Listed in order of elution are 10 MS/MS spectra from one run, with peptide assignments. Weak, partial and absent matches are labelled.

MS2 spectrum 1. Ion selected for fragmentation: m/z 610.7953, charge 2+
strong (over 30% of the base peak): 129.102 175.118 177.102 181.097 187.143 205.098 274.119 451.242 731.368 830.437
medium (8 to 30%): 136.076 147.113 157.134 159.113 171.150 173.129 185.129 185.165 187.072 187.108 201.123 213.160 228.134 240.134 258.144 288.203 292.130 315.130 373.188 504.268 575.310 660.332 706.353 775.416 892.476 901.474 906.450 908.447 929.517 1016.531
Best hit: ADQMSLADIEK (90%)
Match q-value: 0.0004; Protein: Dihydrolipoyllysine-residue succinyltransferase component of 2-oxoglutarate dehydrogenase complex (sucB, Q1LLP8); Position in protein: 301-311; Order not shown by the fragments: A1-D2, S5-L6, D8-E10
Fragment annotation:
  147.113 y1
  504.268 y4
  575.310 y5
  775.416 y7
  906.450 y8
  187.072 b2
  315.130 b3
  129.102 y1-H2O
  258.144 y2-H2O

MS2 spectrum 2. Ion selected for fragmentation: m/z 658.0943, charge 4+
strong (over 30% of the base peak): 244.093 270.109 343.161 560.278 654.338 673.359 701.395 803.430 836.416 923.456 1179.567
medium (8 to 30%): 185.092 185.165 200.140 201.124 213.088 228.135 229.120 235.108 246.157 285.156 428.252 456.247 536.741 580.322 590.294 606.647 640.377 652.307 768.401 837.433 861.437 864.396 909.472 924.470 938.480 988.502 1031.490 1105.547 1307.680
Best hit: LDNLVVTGPDGAAVKPENASTGK(cam)YR (35%)
Fragment annotation:
  580.322 y4
  768.401 y6
  1179.567 y10
  590.294 y10^2+
  1307.680 y11
  654.338 y11^2+
  803.430 y15^2+
  909.472 y17^2+
  606.647 y17^3+
  988.502 y19^2+
  229.120 b2
  343.161 b3
  456.247 b4
  201.124 a2
  428.252 a4
  185.092 internal PD-CO
  200.140 internal NL-CO
  213.088 internal PD
  228.135 internal NL
  244.093 internal EN
  270.109 internal GPD

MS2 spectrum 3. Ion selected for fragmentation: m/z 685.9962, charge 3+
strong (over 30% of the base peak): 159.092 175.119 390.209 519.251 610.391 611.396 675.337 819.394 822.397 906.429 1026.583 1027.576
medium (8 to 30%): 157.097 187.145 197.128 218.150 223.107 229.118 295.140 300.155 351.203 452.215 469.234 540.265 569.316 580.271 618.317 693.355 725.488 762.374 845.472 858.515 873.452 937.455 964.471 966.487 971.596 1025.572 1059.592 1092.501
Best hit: AAPPEQQLEWSGSGVEGASR (90%)
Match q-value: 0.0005; Protein: Leucine--tRNA ligase (leuS, Q1LJ30); Position in protein: 666-685; Order not shown by the fragments: A1-E9, G17-S19
Fragment annotation:
  175.119 y1
  390.209 y4
  519.251 y5
  618.317 y6
  675.337 y7
  762.374 y8
  819.394 y9
  906.429 y10
  1092.501 y11
  964.471 b9
  157.097 internal GV
  229.118 internal VE
  452.215 internal PPEQ
  580.271 internal PPEQQ
  693.355 internal PPEQQL
  159.092 W immonium

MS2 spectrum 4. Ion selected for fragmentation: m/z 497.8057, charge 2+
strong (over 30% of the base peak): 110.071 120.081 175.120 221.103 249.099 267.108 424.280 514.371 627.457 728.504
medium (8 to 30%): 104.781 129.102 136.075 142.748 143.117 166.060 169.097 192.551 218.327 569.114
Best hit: EHTLILIR (99%)
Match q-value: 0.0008; Protein: Transcriptional regulator, TetR family (Rmet_4188, Q1LFM1); Position in protein: 24-31; Order not shown by the fragments: E1-H2
Fragment annotation:
  175.120 y1
  514.371 y4
  627.457 y5
  728.504 y6
  267.108 b2
  424.280 y7-H2O^2+
  249.099 b2-H2O
  110.071 H immonium

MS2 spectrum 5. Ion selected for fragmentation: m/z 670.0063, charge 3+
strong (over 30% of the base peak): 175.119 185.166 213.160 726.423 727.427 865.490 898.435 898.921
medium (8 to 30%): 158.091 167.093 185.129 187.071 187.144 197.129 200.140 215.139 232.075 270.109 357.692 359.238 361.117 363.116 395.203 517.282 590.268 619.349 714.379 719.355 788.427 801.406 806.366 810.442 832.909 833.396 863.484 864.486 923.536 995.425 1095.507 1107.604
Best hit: LVMNIETDGVISPEEAIR plus a sodium ion in place of a proton (+21.982 Da), site not determined (40%)
Fragment annotation:
  175.119 y1
  359.238 y3
  714.379 y6
  357.692 y6^2+
  832.909 y15^2+
  898.435 y16^2+
  213.160 b2
  158.091 y1-NH3
  185.166 a2

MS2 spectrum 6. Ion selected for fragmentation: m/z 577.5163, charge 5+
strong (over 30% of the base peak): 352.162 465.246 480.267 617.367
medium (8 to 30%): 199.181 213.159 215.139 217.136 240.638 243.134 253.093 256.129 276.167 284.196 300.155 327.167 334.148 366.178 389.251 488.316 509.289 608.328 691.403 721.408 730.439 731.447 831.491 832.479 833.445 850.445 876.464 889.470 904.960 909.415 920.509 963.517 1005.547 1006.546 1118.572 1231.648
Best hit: unknown

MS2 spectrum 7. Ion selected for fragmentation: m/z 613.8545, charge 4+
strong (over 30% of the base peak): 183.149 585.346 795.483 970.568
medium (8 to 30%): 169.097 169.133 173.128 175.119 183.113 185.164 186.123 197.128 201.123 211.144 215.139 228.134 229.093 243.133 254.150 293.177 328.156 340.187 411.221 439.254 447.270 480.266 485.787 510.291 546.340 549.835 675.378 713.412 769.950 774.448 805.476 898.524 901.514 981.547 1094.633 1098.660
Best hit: APIEVFSVAINNVKPVVEVK(cam)SR (70%)
Fragment annotation:
  175.119 y1
  447.270 y3
  546.340 y4
  675.378 y5
  774.448 y6
  970.568 y8
  485.787 y8^2+
  1098.660 y9
  549.835 y9^2+
  713.412 y12^2+
  769.950 y13^2+
  805.476 y14^2+
  898.524 y16^2+
  169.097 b2
  411.221 b4
  510.291 b5
  169.133 internal PV-CO
  183.149 internal PI-CO
  197.128 internal PV
  211.144 internal PI
  215.139 internal IE-CO
  228.134 internal IN
  229.093 internal NN
  243.133 internal IE
  340.187 internal PIE
  439.254 internal PIEV

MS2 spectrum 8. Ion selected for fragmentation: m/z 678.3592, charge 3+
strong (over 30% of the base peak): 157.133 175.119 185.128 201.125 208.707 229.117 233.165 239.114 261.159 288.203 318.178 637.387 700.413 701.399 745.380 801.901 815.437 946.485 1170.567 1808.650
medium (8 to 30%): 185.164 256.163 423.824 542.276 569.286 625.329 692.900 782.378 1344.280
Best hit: FLGLLTFASHMN(deam)GIVAGQR (95%)
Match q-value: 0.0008; Protein: Nucleoside diphosphate hydrolase protein (NUDIX) (Rmet_2237, Q1LL60); Position in protein: 128-146; Order not shown by the fragments: F1-L2, L5-A8, G13-Q18
Fragment annotation:
  175.119 y1
  700.413 y7
  815.437 y8
  946.485 y9
  542.276 y10^2+
  1170.567 y11
  801.901 y15^2+
  261.159 b2
  318.178 b3
  233.165 a2

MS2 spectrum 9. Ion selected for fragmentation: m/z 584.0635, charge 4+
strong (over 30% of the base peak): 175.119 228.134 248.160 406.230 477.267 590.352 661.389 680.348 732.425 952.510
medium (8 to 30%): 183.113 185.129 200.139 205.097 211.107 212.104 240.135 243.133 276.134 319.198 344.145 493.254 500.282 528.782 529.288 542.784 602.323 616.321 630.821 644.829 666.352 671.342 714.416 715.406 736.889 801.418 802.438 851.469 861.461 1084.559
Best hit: EKNVDK(cam)DVVFGALEAALASATK (55%); alternatively EK(cam)NVDKDVVFGALEAALASATK (10%)
Too few site-determining ions to place the modification firmly.
Fragment annotation under the best match:
  248.160 y2
  319.198 y3
  406.230 y4
  477.267 y5
  590.352 y6
  661.389 y7
  732.425 y8
  861.461 y9
  493.254 b8^2+
  1084.559 b9
  542.784 b9^2+
  616.321 b10^2+
  644.829 b11^2+
  680.348 b12^2+
  736.889 b13^2+
  801.418 b14^2+
  714.416 y8-H2O
  715.406 y8-NH3
  240.135 b2-H2O
  671.342 b12-H2O^2+
  185.129 internal AL
  205.097 internal FG
  243.133 internal LE
  276.134 internal FGA

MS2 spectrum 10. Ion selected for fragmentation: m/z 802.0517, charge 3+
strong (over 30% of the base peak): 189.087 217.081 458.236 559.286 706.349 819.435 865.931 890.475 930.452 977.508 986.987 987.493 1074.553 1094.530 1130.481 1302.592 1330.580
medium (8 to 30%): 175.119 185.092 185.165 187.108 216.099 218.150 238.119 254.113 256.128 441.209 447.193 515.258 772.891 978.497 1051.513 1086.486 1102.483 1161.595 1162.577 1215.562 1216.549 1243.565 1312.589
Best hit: unassigned

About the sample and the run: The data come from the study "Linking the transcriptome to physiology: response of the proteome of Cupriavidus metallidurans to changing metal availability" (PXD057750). The analysed material came from Cupriavidus metallidurans CH34. Conditions of this sample: medium: Tris-buffered mineral salt medium with sodium gluconate. Protein cleavage by trypsin. Note that the data were acquired on Orbitrap Exploris 480 with HCD fragmentation.